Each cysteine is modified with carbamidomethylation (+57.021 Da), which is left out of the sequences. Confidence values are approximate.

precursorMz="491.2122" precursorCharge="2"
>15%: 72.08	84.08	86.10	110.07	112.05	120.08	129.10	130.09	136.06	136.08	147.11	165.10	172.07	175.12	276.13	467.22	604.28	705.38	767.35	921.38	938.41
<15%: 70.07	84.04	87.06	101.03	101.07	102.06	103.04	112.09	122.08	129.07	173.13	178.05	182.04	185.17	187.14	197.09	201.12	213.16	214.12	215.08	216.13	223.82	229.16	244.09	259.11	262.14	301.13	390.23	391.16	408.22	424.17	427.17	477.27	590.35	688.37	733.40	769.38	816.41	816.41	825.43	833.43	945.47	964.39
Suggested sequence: [Carbamyl]-GNYHYER, probability 75%
Fragment annotation: 175.12 is y1, 467.22 is y3, 604.28 is y4, 767.35 is y5, 101.03 is b1, 215.08 is b2, 84.04 is imm(E-H2O), 87.06 is imm(N), 102.06 is imm(E), 110.07 is imm(H), 112.09 is imm(R-NH3), 136.08 is imm(Y)

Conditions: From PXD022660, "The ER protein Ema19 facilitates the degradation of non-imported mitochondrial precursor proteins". Species listed for the study: Chlamydomonas reinhardtii and Saccharomyces cerevisiae. Sample conditions: material: cell lysate; medium: full medium with 2% glucose; extract: GFP-Trap co-immunoprecipitation, on-bead tryptic digest. Digestion protease: trypsin. For these measurements the instrument was Q Exactive HF. Note that fragments of known charge are reported as if singly charged.